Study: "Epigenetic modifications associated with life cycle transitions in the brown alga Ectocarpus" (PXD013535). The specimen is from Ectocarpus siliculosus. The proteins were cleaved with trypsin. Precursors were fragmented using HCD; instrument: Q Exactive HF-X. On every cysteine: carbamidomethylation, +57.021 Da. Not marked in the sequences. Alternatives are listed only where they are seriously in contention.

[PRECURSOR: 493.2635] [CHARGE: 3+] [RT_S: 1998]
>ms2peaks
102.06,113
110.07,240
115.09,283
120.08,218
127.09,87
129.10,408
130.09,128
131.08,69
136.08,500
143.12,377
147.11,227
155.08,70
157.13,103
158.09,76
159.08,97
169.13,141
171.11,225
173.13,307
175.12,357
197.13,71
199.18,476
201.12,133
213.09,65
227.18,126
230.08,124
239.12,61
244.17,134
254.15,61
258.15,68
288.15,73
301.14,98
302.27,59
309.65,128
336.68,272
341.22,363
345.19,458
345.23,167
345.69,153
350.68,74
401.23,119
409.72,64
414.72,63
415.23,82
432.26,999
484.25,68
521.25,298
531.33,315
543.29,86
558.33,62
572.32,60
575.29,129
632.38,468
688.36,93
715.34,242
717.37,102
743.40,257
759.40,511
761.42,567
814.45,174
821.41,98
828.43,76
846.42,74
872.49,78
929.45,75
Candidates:
- GPTHQPVETVSGLR	firm, 99%
Theoretical neutral mass: 1476.7685 Da
Error: +0.1 ppm
Share of listed intensity explained: 38%
Protein: transketolase (Esi_0002_0327, D7FQF5)
Protein's organism: Ectocarpus siliculosus
Neutral mass: 1476.769 Da
Specificity: one end was not made by the enzyme
Peak labels: 102.06 = imm(E) | 110.07 = imm(H) | 127.09 = a2 | 155.08 = b2 | 158.09 = y1-NH3 | 175.12 = y1 | 258.15 = int(SGL) | 301.14 = b6-NH3^2+ | 309.65 = b6^2+ | 345.23 = y3 | 350.68 = b7-NH3^2+ | 415.23 = y4-NH3 | 432.26 = y4 | 521.25 = b5 | 531.33 = y5 | 632.38 = y6 | 717.37 = b7 | 743.40 = y7-H2O | 761.42 = y7 | 846.42 = b8 | 929.45 = b9-H2O